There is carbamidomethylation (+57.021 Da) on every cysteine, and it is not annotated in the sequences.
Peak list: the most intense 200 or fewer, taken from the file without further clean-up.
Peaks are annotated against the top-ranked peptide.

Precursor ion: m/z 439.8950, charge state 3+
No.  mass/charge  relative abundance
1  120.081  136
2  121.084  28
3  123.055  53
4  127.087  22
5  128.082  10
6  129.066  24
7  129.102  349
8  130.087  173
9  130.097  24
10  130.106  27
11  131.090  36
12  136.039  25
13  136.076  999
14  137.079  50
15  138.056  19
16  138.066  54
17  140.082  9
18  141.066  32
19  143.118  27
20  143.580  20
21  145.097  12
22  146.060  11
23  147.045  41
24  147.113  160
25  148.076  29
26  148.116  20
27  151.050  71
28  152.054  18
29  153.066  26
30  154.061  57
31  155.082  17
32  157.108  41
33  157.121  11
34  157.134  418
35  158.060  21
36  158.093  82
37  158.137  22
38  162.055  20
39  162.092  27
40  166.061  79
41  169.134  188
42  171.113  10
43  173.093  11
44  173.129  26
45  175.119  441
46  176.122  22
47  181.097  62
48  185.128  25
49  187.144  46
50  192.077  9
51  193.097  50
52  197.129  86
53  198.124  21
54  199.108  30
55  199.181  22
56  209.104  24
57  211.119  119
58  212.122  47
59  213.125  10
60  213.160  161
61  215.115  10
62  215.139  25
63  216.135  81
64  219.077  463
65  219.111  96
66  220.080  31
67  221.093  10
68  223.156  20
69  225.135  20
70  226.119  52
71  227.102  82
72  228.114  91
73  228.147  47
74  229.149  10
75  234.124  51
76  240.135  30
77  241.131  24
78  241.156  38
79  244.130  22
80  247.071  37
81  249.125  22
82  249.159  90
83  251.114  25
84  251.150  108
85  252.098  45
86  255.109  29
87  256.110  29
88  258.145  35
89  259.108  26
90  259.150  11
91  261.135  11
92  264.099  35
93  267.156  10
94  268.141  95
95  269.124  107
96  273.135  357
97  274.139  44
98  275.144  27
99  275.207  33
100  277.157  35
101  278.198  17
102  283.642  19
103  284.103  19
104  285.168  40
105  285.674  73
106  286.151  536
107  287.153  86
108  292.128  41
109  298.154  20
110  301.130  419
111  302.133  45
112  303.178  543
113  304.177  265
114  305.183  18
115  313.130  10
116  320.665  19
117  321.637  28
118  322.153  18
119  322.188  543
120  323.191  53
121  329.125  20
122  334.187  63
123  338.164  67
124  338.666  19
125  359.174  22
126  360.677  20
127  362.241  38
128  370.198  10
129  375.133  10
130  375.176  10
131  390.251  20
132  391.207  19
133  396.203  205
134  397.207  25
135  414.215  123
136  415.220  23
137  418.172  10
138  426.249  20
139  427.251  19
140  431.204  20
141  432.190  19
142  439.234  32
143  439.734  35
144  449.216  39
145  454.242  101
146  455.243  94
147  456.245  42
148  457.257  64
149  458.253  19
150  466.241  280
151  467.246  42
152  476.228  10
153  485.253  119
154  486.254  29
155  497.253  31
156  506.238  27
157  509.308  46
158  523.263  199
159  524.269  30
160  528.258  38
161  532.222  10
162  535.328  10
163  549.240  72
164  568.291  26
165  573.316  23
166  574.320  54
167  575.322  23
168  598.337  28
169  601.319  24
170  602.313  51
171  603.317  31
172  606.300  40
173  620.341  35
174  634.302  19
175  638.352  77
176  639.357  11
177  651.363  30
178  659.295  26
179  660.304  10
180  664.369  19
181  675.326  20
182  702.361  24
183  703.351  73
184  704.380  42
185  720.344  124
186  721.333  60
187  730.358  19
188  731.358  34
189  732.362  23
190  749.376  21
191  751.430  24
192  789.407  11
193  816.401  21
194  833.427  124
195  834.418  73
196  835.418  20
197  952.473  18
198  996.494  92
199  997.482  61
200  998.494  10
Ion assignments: Imm-Y (136.076) | b3 (322.188) | y2 (303.178) | y2-NH3 (286.151) | y1 (175.119) | internal-HY (301.130) | a2 (157.134) | internal-HY-CO (273.135) | y3 (466.241) | y4 (523.263) | y6 (720.344) | y7 (833.427) | internal-IHY (414.215) | b4 (485.253) | internal-IH (251.150) | y8 (996.494) | internal-YL-CO (249.159) | y2-NH3 iso1 (287.153) | y1-NH3 (158.093) | a4 (457.257) | b9-H2O (997.482) | internal-T[Dehydrated]G-H2O (123.055) | b3 iso1 (323.191) | b4-H2O 2+ (234.124) | internal-GY-CO (193.097) | Imm-Y iso1 (137.079) | internal-HY iso1 (302.133) | internal-HY-CO iso1 (274.139) | y3 iso1 (467.246) | internal-YQ (292.128) | y1-H2O (157.108) | y2-H2O (285.168) | y5 (606.300) | y3-NH3 (449.216) | internal-HYLN (528.258) | internal-YL (277.157) | internal-T[Dehydrated]G (141.066) | y4 iso1 (524.269) | internal-NT[Dehydrated]G (255.109) | b4 iso1 (486.254) | b5 (598.337) | y4-NH3 (506.238) | b2 (185.128) | internal-IHY iso1 (415.220) | y1 iso1 (176.122) | a2 iso1 (158.137) | y7-NH3 (816.401) | internal-IH-CO (223.156) | y6 2+ (360.677) | y2-NH3 2+ (143.580) | internal-T[Dehydrated]GYQ (432.190) | b9-H2O iso1 (998.494) | internal-NT[Dehydrated]GY (418.172) | internal-GY (221.093)
First choice: AIHYLNT[Dehydrated]GYQR
ID confidence: high
Modifications: dehydration on T7
Formula: C60H88N18O16
Matched intensity: 51%
Neutral mass: 1316.663 Da

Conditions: The sample was digested using trypsin. Setup: Q Exactive, HCD.